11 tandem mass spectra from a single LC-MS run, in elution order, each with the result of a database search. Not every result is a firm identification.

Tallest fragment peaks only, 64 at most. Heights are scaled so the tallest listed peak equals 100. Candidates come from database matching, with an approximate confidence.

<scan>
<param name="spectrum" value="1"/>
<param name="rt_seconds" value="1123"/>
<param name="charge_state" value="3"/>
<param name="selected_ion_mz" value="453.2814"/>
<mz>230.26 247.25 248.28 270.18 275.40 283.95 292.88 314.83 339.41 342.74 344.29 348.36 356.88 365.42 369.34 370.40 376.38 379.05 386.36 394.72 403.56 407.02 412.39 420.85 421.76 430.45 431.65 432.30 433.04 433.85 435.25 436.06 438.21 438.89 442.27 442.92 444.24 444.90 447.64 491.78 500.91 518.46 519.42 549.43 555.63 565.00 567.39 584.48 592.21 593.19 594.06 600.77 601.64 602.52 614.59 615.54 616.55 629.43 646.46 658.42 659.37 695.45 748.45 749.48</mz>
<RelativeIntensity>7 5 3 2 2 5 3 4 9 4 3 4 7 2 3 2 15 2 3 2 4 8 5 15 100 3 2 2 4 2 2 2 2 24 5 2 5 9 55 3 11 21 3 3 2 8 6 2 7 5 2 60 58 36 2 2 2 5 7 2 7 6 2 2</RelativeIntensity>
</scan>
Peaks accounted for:
376.38: y1
518.46: y3
646.46: y4
386.36: b1
584.48: b3
420.85: b5^2+
519.42: y3 13C
Top candidate: [TMT6plex]-RPTQQAAK[TMT6plex]
Confidence: almost certain
Calculated mass: 1356.8243 Da
Backbone bonds with an ion: 5 of 7
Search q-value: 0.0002

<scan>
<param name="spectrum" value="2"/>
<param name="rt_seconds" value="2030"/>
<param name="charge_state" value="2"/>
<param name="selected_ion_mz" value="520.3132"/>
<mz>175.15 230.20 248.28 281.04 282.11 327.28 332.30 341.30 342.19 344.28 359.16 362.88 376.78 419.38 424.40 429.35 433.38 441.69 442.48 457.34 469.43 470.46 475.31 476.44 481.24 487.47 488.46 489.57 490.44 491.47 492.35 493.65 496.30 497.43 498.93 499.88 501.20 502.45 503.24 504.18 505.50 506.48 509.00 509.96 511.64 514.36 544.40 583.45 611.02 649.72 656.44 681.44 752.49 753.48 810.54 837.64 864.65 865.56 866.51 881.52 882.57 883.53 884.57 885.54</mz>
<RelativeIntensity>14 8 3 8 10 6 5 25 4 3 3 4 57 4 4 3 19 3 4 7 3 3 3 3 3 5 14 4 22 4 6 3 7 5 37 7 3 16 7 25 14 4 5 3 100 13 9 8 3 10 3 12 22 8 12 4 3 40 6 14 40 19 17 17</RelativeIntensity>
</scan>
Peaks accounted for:
175.15: y1
359.16: y3
496.30: y4
583.45: y5
344.28: b2
457.34: b3
544.40: b4
681.44: b5
752.49: b6
376.78: b6^2+
865.56: b7
433.38: b7^2+
341.30: y3-H2O
429.35: a3
511.64: p-H2O^2+
866.51: b7 13C
Top candidate: [TMT6plex]-GGLSHALR
Confidence: almost certain
Calculated mass: 1038.6137 Da
Backbone bonds with an ion: 6 of 7
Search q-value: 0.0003

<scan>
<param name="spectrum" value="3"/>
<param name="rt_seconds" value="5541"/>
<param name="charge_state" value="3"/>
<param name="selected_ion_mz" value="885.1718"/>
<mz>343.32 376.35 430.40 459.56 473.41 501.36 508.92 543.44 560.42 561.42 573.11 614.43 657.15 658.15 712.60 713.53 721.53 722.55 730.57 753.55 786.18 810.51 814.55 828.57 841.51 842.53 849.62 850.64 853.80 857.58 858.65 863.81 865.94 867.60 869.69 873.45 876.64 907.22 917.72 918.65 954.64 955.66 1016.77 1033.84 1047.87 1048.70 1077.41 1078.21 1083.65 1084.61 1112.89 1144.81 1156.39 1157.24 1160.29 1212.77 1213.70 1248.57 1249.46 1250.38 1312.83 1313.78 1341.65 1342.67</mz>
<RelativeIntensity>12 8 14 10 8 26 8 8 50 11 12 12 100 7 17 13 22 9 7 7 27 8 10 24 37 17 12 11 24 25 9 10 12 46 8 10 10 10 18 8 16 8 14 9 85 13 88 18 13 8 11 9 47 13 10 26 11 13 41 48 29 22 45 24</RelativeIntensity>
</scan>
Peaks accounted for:
376.35: y1
560.42: y3
917.72: y4
459.56: y4^2+
1016.77: y5
508.92: y5^2+
1144.81: y7
573.11: y7^2+
1312.83: y9
657.15: y9^2+
721.53: y10^2+
786.18: y11^2+
907.22: y13^2+
1077.41: y17^2+
1112.89: y18^2+
1156.39: y19^2+
343.32: b1
430.40: b2
501.36: b3
841.51: b7
954.64: b8
1083.65: b9
1212.77: b10
1341.65: b11
1047.87: b17^2+
543.44: y3-NH3
810.51: b15-H2O^2+
473.41: a3
712.60: b6 or y10-H2O^2+
561.42: y3 13C
842.53: b7 13C
918.65: y4 13C
955.66: b8 13C
1084.61: b9 13C
1213.70: b10 13C
1313.78: y9 13C
1342.67: b11 13C
Top candidate: [TMT6plex]-ISAPGGEIEEEPAGAVK[TMT6plex]PSK[TMT6plex]
Confidence: almost certain
Calculated mass: 2652.4943 Da
Backbone bonds with an ion: 13 of 19
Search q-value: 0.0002

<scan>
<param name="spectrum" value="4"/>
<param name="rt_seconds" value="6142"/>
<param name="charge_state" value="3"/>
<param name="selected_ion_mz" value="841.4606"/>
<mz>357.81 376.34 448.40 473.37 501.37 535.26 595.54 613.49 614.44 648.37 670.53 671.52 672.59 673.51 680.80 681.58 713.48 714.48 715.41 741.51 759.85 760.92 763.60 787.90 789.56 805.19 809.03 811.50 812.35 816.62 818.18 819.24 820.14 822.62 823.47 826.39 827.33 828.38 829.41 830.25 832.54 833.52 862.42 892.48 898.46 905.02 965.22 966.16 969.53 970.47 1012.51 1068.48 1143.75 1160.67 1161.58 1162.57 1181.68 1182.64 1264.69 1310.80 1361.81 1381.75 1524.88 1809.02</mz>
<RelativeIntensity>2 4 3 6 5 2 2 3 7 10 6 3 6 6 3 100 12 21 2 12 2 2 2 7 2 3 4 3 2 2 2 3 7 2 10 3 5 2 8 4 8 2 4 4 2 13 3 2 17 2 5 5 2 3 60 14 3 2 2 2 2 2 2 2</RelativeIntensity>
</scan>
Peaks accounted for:
376.34: y1
473.37: y2
714.48: y5
827.33: y6
1264.69: y10
1361.81: y11
681.58: y11^2+
862.42: b5
1161.58: b9
1809.02: b15
905.02: b15^2+
1143.75: b9-H2O
828.38: y6 13C
1162.57: b9 13C
Top candidate: [TMT6plex]-LQVYEGGGQPPPQDLPGSPK[TMT6plex]
Confidence: highly likely
Calculated mass: 2521.3582 Da
Backbone bonds with an ion: 7 of 19
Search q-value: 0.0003

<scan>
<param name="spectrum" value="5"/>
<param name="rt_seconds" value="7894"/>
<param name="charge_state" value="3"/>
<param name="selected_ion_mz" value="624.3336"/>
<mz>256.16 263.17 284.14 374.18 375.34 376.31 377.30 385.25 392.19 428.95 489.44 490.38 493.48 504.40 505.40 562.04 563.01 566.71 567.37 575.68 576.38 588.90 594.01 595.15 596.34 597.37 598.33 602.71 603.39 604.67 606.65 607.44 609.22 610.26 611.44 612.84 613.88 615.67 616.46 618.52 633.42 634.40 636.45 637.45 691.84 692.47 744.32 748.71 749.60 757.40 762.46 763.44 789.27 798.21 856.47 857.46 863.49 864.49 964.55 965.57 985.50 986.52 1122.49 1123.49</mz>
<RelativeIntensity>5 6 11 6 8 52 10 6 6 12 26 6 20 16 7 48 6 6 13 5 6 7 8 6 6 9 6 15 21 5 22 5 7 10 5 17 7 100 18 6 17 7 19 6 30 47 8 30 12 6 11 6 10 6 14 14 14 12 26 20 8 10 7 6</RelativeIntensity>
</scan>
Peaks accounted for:
376.31: y1
489.44: y2
636.45: y3
375.34: y4^2+
789.27: b5
1122.49: b8
562.04: b8^2+
691.84: b10^2+
748.71: b11^2+
377.30: y1 13C
490.38: y2 13C
637.45: y3 13C
1123.49: b8 13C
Top candidate: [TMT6plex]-ETDDVFDALM[Oxidation]LK[TMT6plex]
Confidence: highly likely
Calculated mass: 1869.9800 Da
Backbone bonds with an ion: 5 of 11
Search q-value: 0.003

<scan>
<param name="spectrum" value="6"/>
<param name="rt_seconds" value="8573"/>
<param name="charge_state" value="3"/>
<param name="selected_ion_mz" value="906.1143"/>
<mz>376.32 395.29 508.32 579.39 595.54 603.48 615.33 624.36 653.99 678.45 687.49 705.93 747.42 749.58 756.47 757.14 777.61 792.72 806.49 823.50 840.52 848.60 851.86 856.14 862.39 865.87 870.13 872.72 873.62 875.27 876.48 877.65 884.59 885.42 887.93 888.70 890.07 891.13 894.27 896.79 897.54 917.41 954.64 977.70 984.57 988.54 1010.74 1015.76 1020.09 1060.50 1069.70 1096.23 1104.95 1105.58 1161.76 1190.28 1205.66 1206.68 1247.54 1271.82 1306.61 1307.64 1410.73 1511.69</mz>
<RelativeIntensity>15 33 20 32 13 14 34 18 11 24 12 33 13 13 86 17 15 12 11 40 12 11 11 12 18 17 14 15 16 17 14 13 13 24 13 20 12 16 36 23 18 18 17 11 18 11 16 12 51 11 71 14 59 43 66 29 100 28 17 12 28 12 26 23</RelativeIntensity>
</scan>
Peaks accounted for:
395.29: y3
508.32: y4
579.39: y5
678.45: y6
749.58: y7
862.39: y8
977.70: y9
1205.66: y11
603.48: y11^2+
1306.61: y12
653.99: y12^2+
1015.76: y19^2+
687.49: b5
917.41: b7
988.54: b8
1247.54: b11
1410.73: b12
705.93: b12^2+
1511.69: b13
756.47: b13^2+
984.57: b17^2+
1020.09: b18^2+
1069.70: b19^2+
1104.95: b20^2+
1161.76: b21^2+
1190.28: b22^2+
1271.82: b23^2+
747.42: b13-H2O^2+
1060.50: b19-H2O^2+
1096.23: b20-H2O^2+
1206.68: y11 13C
1307.64: y12 13C
Top candidate: [TMT6plex]-GADLTTEADSGYTPMDLAVALGYR
Confidence: almost certain
Calculated mass: 2715.3265 Da
Backbone bonds with an ion: 15 of 23
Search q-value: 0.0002

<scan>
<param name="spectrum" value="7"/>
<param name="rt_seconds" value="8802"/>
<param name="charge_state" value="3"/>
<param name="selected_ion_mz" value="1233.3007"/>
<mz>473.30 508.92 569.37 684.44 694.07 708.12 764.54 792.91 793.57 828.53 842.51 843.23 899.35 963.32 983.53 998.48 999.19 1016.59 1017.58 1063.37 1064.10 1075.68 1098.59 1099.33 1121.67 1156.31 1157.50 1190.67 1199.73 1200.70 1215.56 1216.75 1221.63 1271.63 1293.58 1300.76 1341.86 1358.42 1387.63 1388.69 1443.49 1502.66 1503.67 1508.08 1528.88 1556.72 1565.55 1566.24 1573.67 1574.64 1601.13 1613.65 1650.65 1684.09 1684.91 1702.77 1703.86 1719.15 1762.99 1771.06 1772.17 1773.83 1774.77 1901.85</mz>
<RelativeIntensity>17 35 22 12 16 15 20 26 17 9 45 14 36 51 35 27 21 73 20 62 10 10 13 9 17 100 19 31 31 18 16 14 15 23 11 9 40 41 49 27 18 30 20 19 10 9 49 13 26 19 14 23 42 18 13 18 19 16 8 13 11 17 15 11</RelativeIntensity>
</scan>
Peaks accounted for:
569.37: y5
684.44: y6
983.53: y9
1300.76: y12
1387.63: y13
1502.66: y14
1573.67: y15
1702.77: y16
1773.83: y17
1901.85: y18
1341.86: y26^2+
1613.65: y29^2+
473.30: b2
1016.59: b5
508.92: b5^2+
708.12: b9^2+
764.54: b10^2+
792.91: b11^2+
1684.09: b12
842.51: b12^2+
899.35: b13^2+
963.32: b14^2+
1063.37: b16^2+
1098.59: b17^2+
1156.31: b18^2+
1358.42: b22^2+
1443.49: b24^2+
1508.08: b25^2+
1565.55: b26^2+
1601.13: b27^2+
1650.65: b28^2+
1719.15: b29^2+
998.48: b15^2+ or b5-H2O
1293.58: b21^2+ or y25^2+
1017.58: b5 13C
1388.69: y13 13C
1503.67: y14 13C
1574.64: y15 13C
1684.91: b12 13C
1703.86: y16 13C
1774.77: y17 13C
Top candidate: [TMT6plex]-QDAK[TMT6plex]DPTSLLGVLQAEADSTSEGLEDAVHSR
Confidence: almost certain
Calculated mass: 3696.8848 Da
Backbone bonds with an ion: 20 of 30
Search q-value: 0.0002

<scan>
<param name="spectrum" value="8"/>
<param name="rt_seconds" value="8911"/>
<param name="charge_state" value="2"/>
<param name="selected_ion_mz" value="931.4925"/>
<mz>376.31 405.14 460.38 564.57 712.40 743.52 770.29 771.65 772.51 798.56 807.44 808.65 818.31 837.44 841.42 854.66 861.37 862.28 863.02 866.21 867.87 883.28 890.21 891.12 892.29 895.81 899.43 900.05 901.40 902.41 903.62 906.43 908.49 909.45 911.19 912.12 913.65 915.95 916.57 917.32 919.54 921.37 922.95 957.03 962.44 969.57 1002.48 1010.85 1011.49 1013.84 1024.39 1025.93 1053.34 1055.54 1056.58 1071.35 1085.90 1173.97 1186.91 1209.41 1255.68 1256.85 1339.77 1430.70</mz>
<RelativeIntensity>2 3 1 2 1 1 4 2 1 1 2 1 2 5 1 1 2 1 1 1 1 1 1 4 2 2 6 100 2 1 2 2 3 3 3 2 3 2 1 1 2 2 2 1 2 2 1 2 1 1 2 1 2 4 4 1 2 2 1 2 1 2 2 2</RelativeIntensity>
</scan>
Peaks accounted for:
837.44: y5
908.49: y6
1055.54: y7
Top candidate: [TMT6plex]-MVM[Oxidation]TVFAC[Carbamidomethyl]LMGK[TMT6plex]
Confidence: about even
Runners-up: [TMT6plex]-M[Oxidation]VMTVFAC[Carbamidomethyl]LMGK[TMT6plex] (about even)
Positional isomers that this scan does not fully resolve.

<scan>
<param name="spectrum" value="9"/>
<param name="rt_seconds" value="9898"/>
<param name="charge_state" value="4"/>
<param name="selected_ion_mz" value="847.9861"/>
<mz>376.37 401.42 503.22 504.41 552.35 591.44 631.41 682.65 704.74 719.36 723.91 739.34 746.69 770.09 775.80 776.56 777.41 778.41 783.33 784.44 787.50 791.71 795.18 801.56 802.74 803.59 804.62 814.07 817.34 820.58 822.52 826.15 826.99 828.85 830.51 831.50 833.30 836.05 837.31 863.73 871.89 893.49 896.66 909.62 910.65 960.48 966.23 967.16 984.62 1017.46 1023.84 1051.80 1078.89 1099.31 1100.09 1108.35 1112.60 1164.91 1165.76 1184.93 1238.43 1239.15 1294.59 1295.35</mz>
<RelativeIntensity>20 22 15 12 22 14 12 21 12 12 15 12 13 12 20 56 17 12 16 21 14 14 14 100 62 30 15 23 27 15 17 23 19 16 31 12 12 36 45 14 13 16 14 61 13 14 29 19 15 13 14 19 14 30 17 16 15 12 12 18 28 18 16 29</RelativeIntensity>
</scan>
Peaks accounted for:
376.37: y1
591.44: y3
801.56: y5
401.42: y5^2+
836.05: y13^2+
909.62: b15^2+
966.23: b16^2+
1051.80: b18^2+
1108.35: b19^2+
1164.91: b20^2+
1238.43: b21^2+
784.44: y5-NH3
1099.31: b19-H2O^2+
802.74: y5 13C
Top candidate: [TMT6plex]-FTAPSMASVLEQLNVINGILFIPLSQK[TMT6plex]
Confidence: highly likely
Calculated mass: 3387.9246 Da
Backbone bonds with an ion: 10 of 26
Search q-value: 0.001

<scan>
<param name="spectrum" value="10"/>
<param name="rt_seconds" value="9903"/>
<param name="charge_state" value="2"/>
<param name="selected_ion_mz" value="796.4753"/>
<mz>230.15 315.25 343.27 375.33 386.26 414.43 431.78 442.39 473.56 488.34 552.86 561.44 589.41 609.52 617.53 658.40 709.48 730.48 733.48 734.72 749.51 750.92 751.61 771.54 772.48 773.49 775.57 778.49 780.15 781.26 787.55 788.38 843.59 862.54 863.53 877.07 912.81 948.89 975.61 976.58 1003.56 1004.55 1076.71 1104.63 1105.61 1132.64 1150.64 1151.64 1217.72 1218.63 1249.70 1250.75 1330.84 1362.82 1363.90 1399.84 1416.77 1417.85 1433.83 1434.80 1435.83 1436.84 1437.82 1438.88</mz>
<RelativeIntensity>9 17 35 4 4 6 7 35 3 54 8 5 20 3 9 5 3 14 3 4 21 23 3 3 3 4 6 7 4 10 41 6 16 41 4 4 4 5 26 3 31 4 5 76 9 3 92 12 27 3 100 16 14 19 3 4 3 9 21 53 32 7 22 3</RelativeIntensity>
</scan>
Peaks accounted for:
375.33: y3
488.34: y4
617.53: y5
730.48: y6
843.59: y7
1003.56: y8
1150.64: y9
1249.70: y10
343.27: b1
442.39: b2
589.41: b3
749.51: b4
862.54: b5
975.61: b6
1104.63: b7
1217.72: b8
1330.84: b9
1417.85: b10
1132.64: y9-H2O
1399.84: b10-H2O
315.25: a1
414.43: a2
561.44: a3
1076.71: a7
787.55: p-H2O^2+
863.53: b5 13C
976.58: b6 13C
1004.55: y8 13C
1105.61: b7 13C
1151.64: y9 13C
1218.63: b8 13C
1250.75: y10 13C
Top candidate: [TMT6plex]-LVFC[Carbamidomethyl]LLELLSR
Confidence: almost certain
Calculated mass: 1590.9370 Da
Backbone bonds with an ion: 10 of 10
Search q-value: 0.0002

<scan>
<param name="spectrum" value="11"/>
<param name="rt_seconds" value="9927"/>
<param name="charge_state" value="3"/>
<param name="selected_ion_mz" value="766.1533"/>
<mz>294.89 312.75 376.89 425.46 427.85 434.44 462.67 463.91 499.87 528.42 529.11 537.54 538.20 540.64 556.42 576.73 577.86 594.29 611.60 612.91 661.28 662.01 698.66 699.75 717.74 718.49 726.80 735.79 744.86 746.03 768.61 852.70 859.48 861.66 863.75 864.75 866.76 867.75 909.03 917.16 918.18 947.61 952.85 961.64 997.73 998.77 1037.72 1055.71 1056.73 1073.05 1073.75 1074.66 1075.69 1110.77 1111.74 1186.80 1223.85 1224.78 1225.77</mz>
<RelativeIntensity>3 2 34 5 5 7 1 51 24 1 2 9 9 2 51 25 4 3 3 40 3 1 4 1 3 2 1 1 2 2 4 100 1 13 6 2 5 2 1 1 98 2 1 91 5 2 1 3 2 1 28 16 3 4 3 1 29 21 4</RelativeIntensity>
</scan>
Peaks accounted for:
576.73: y3
863.75: y5
1073.75: y7
594.29: y8^2+
866.76: b6
997.73: b7
1110.77: b8
1223.85: b9
661.28: b10^2+
717.74: b11^2+
1055.71: y7-H2O
537.54: b3-H2O or y7^2+
577.86: y3 13C
864.75: y5 13C
867.75: b6 13C
998.77: b7 13C
1074.66: y7 13C
1111.74: b8 13C
1224.78: b9 13C
Top candidate: [TMT6plex]-LIVPTIMLLPLTWLSK[TMT6plex]
Confidence: highly likely
Calculated mass: 2295.4410 Da
Backbone bonds with an ion: 7 of 15
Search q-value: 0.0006

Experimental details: The sample was prepared from Homo sapiens. Enzyme: trypsin. Spectra from Orbitrap Fusion Lumos, fragmentation method CID. Fragment m/z values are accurate only to about 0.5.